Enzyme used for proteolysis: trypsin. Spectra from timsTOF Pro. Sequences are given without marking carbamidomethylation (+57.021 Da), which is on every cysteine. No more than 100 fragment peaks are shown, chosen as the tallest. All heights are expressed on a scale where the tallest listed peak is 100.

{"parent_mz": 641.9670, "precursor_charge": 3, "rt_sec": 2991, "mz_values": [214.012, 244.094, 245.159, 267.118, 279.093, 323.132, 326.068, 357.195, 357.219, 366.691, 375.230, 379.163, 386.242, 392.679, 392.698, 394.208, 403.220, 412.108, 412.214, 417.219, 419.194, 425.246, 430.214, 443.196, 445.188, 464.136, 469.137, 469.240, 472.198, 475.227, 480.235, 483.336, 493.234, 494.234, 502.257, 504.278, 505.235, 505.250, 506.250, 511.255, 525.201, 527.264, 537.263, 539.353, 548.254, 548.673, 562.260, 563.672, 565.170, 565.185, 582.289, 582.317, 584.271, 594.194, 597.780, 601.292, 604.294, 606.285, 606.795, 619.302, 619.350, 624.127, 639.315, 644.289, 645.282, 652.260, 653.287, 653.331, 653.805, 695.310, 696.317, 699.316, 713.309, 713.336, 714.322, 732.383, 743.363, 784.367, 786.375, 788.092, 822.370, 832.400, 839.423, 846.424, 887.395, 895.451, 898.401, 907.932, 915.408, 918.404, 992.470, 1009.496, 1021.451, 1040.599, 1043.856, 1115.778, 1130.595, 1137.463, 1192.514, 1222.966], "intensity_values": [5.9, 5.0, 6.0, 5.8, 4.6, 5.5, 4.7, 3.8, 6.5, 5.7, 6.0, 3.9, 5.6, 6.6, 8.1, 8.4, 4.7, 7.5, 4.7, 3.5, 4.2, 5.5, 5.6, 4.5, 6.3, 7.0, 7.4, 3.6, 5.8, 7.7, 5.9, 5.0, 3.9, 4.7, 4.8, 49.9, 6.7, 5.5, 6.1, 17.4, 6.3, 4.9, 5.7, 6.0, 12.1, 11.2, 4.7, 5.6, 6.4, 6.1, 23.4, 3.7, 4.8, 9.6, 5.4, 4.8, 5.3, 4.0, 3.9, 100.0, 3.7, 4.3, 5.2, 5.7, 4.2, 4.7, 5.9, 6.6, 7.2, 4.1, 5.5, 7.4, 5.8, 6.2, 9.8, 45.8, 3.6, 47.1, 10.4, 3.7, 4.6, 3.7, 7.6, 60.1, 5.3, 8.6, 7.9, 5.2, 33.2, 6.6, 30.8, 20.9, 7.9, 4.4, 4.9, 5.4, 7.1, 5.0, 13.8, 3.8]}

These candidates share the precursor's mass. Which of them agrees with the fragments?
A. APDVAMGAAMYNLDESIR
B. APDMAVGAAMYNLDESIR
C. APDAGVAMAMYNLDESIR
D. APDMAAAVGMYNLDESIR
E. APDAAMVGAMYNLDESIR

APDAGVAMAMYNLDESIR, listed as C. The number of matched b and y ions is 12 for A, 12 for B, 14 for C, 10 for D and 12 for E.

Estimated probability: 0.99
Peak labels: {"int. DAG": 244.094, "y3-H2O": 357.219, "y3": 375.230, "b6-H2O": 493.234, "y4": 504.278, "y8(2+)": 505.250, "b6": 511.255, "y9-NH3(2+)": 562.260, "b7": 582.289, "y10-NH3(2+)": 597.780, "y5-H2O": 601.292, "y10(2+)": 606.285, "y5": 619.302, "b8-H2O": 695.310, "b8": 713.336, "y6": 732.383, "b9": 784.367, "y7": 846.424, "b10": 915.408, "y17-NH3(2+)": 918.404, "y8-NH3": 992.470, "y8": 1009.496, "b12": 1192.514}